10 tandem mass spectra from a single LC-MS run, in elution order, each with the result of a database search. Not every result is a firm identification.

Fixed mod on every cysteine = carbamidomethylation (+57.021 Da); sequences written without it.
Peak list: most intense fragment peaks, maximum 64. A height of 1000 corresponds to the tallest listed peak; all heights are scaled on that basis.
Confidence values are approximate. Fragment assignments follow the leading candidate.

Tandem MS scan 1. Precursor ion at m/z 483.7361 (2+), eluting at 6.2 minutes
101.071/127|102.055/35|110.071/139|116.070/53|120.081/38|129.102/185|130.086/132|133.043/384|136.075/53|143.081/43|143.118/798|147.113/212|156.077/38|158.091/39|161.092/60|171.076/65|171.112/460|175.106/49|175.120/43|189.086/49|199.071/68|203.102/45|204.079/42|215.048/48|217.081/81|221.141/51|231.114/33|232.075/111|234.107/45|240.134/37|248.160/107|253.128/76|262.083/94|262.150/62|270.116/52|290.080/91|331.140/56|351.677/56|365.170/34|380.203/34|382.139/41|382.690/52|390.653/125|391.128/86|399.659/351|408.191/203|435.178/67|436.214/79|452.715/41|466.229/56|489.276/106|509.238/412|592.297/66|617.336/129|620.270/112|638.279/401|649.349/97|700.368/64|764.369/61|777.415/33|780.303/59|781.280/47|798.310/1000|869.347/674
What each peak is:
y1 +R: 175.120
y2 +S: 262.150
y5 +GAV: 489.276
y6 +Q: 617.336
y7 +M(ox): 764.369
y7++: 382.690
b2 +TT: 203.102
y1-NH3: 158.091
y7-CH4SO: 700.368
a2: 175.106
imm. Q: 101.071
Ranked matches:
#1 TTM(ox)QGAVSR	likely, 65%

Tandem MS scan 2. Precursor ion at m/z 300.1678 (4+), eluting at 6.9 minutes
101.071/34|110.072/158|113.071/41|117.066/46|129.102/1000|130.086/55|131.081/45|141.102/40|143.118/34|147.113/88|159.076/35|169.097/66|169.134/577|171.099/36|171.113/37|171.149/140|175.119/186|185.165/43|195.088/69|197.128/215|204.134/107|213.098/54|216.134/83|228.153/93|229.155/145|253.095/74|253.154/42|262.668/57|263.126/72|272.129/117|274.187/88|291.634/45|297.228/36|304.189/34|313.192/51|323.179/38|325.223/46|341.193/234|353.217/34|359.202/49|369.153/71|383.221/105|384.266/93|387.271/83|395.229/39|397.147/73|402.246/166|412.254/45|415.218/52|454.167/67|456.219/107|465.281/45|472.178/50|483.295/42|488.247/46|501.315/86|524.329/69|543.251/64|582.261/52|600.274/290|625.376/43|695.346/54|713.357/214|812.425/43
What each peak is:
y1 +K: 147.113
y2 +G: 204.134
y3 +H: 341.193
y3++: 171.099
y4 +D: 456.219
y5 +S: 543.251
y5++: 272.129
y6 +G: 600.274
y7 +L: 713.357
y8 +V: 812.425
b2 +AS: 159.076
b5 +KPV: 483.295
y1-H2O: 129.102
y1-NH3: 130.086
y5-H2O++: 263.126
y6-H2O: 582.261
y6-H2O++: 291.634
y7-H2O: 695.346
b5-H2O: 465.281
b10-NH3++: 488.247
a2: 131.081
int(KPV): 325.223
int(GSDH): 397.147
int(SKPV): 412.254
imm. H: 110.072
Ranked matches:
#1 ASKPVLGSDHGK as its M+2 isotope	near certain, 99%
Formula: C51H86N16O17

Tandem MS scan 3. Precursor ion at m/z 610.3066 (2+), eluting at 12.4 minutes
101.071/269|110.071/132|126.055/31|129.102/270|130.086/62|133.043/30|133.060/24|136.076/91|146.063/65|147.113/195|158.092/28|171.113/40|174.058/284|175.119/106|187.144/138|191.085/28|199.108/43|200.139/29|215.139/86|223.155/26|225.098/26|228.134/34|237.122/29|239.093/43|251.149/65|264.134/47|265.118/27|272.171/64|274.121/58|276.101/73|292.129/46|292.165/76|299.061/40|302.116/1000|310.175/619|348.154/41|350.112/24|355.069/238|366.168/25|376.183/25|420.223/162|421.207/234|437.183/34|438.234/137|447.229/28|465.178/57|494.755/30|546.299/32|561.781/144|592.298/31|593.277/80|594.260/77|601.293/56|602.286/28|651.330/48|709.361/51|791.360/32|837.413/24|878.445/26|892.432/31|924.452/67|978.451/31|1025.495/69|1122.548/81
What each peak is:
y1 +R: 175.119
y4 +NAS: 447.229
y5 +V: 546.299
y6 +Y: 709.361
y7 +Q: 837.413
y8 +S: 924.452
y9 +T: 1025.495
y10 +P: 1122.548
y10++: 561.781
y1-NH3: 158.092
p-H2O++: 601.293
imm. Q: 101.071
imm. Y: 136.076
Ranked matches:
#1 PPTSQYVNASR	very likely, 90%
Formula: C52H82N16O18
Error: -0.5 ppm

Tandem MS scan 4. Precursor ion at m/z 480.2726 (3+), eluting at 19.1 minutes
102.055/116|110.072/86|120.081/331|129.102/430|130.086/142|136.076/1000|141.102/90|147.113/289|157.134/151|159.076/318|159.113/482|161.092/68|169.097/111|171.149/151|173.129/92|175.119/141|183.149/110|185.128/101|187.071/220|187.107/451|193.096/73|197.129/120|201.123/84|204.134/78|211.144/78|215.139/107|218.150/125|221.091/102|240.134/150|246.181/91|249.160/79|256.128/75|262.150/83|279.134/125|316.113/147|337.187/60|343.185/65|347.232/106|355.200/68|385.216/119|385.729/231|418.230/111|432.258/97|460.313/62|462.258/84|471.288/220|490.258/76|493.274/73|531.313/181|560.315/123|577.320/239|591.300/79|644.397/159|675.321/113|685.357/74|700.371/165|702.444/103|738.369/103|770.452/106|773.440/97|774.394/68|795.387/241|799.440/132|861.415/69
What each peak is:
y1 +R: 175.119
y6: 700.371
y7 +V: 799.440
y9++ +SV: 493.274
y11++ +PA: 577.320
y11+++: 385.216
b2 +SV: 187.107
b2-H2O: 169.097
a2: 159.113
imm. E: 102.055
Ranked matches:
#1 SVVPASVVGENKPR	very likely, 90%
Formula: C62H107N19O20
Error: +1.4 ppm

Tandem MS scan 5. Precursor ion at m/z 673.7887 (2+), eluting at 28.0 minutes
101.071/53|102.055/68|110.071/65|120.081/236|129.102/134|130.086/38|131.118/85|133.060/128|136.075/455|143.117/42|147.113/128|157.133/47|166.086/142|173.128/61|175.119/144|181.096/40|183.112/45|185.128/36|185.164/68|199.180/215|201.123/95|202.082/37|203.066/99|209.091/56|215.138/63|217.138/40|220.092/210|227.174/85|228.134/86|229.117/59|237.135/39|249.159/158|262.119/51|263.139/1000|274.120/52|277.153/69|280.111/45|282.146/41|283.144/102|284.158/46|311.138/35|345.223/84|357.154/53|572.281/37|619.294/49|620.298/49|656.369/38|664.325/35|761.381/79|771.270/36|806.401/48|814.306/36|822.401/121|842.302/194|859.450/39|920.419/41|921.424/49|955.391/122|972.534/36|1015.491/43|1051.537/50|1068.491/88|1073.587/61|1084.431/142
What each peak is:
y1 +F: 166.086
y2 +P: 263.139
b2 +VH: 237.135
b7: 771.270
b8 +A: 842.302
b9 +I: 955.391
b10 +E: 1084.431
imm. E: 102.055
imm. H: 110.071
imm. F: 120.081
Ranked matches:
#1 VHDDCSGAIEPF	near certain, 99%
Formula: C57H83N15O21S
Error: +1.5 ppm

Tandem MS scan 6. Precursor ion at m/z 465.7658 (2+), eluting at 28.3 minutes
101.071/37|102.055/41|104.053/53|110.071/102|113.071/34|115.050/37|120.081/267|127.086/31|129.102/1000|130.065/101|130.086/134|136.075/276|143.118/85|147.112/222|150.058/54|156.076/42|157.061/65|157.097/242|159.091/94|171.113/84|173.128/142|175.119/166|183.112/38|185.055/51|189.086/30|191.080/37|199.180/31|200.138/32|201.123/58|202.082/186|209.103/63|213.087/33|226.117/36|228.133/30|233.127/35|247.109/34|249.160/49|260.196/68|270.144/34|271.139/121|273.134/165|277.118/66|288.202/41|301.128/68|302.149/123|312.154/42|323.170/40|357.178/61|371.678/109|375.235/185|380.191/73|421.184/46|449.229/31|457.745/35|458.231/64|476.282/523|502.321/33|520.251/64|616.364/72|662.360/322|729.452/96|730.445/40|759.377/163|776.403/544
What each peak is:
y1 +K: 147.112
y2 +I: 260.196
y5 +ENL: 616.364
y6 +L: 729.452
b2 +SN: 202.082
y1-H2O: 129.102
y1-NH3: 130.086
b2-NH3: 185.055
imm. E: 102.055
Ranked matches:
#1 SNLENLIK	long shot, 30%
#2 SNINELLK	long shot, 20%
#3 SNLNELLK	long shot, 20%

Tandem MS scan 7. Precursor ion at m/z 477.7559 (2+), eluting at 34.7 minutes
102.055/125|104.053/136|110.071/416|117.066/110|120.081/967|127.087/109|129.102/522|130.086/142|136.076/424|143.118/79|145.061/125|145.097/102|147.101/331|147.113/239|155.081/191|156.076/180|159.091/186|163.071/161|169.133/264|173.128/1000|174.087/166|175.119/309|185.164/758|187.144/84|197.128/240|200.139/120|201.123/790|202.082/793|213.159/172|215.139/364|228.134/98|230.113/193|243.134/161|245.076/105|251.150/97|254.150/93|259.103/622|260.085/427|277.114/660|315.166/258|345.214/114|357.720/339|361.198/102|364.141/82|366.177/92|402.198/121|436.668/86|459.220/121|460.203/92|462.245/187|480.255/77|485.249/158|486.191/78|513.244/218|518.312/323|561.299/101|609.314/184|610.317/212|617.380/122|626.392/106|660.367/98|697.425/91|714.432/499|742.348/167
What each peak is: no assignments
Ranked matches: not identified

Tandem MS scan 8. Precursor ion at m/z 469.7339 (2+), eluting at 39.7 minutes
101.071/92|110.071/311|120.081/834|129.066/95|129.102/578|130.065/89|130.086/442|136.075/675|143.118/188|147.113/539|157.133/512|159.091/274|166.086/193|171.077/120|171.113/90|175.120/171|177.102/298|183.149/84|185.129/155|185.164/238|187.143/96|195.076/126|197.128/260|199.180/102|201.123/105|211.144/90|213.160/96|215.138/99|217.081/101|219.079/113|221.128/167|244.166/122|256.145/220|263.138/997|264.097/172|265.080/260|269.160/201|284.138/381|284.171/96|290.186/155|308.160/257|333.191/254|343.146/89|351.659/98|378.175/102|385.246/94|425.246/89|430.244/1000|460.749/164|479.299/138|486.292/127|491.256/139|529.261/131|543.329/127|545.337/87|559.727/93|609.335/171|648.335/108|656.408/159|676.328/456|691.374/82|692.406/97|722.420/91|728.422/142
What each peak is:
y1 +F: 166.086
y2 +P: 263.138
b5: 529.261
b6 +F: 676.328
a6: 648.335
imm. F: 120.081
Ranked matches:
#1 KGVDEFPF	toss-up, 50%

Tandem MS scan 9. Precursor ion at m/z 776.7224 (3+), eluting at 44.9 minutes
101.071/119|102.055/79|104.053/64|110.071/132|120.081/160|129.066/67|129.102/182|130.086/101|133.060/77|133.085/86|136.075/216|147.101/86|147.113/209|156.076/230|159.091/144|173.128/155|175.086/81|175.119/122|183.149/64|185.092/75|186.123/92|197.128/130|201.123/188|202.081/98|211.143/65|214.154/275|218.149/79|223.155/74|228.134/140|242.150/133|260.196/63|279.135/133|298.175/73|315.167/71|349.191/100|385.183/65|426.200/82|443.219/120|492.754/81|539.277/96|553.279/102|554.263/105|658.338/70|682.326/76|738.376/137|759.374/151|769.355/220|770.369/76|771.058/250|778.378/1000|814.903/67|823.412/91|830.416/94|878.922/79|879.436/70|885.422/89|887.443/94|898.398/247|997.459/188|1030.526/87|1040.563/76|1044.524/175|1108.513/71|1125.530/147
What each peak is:
y1 +K: 147.113
y2 +A: 218.149
y3 +M: 349.191
y5 +GF: 553.279
y6 +E: 682.326
y7 +S: 769.355
y7++: 385.183
y8 +E: 898.398
y9 +V: 997.459
y10 +Q: 1125.530
b2 +LS: 201.123
b3 +P: 298.175
b7: 658.338
y1-H2O: 129.102
y1-NH3: 130.086
y10-H2O++: 554.263
b6-H2O: 539.277
a2: 173.128
imm. Q: 101.071
imm. E: 102.055
imm. M: 104.053
imm. F: 120.081
Ranked matches:
#1 LSPGTTTSLSGTVQVESEGFMAK as its M+1 isotope	near certain, 99%
Formula: C99H163N25O37S

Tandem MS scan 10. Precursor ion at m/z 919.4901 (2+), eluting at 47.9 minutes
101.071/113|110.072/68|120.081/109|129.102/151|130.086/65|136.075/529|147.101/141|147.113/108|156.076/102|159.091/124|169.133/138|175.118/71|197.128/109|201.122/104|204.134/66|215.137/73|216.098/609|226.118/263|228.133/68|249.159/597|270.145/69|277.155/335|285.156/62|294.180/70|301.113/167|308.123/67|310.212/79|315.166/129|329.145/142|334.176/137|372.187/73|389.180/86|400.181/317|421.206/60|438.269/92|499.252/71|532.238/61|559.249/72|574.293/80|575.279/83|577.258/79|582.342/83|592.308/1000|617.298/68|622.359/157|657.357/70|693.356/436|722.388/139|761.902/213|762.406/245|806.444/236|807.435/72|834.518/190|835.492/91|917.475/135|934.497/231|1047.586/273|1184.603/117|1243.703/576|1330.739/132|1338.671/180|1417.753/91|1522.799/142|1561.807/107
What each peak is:
y1 +K: 147.113
y2 +F: 294.180
y5 +PSN: 592.308
y6 +T: 693.356
y7 +L: 806.444
y8 +Q: 934.497
y9 +L: 1047.586
y11 +PV: 1243.703
y11++: 622.359
y12 +S: 1330.739
y13 +S: 1417.753
y15 +GS: 1561.807
b2 +LY: 277.155
b3 +G: 334.176
b4 +S: 421.206
y1-H2O: 129.102
y1-NH3: 130.086
y5-H2O: 574.293
y5-NH3: 575.279
y8-NH3: 917.475
y12-NH3++: 657.357
b6-H2O: 577.258
a2: 249.159
int(PV-CO): 169.133
int(PV): 197.128
int(LT): 215.137
int(YGS): 308.123
int(PVL): 310.212
int(TPSN): 400.181
int(PVLQ): 438.269
imm. Q: 101.071
imm. F: 120.081
imm. Y: 136.075
Ranked matches:
#1 LYGSSSPVLQLTPSNFK	toss-up, 50%
#2 LYGSSSPVIQLTPSNFK	toss-up, 50%

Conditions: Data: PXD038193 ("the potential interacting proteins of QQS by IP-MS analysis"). Sample source (organism): Arabidopsis thaliana. Experimental condition: material: anthers; time: flower stage 12-15; genotype: QQS overexpression (35S:QQS-GFP); extract: anti-GFP immunoprecipitation. The protein sample was treated with trypsin for digestion. Run on LTQ, fragmented with HCD.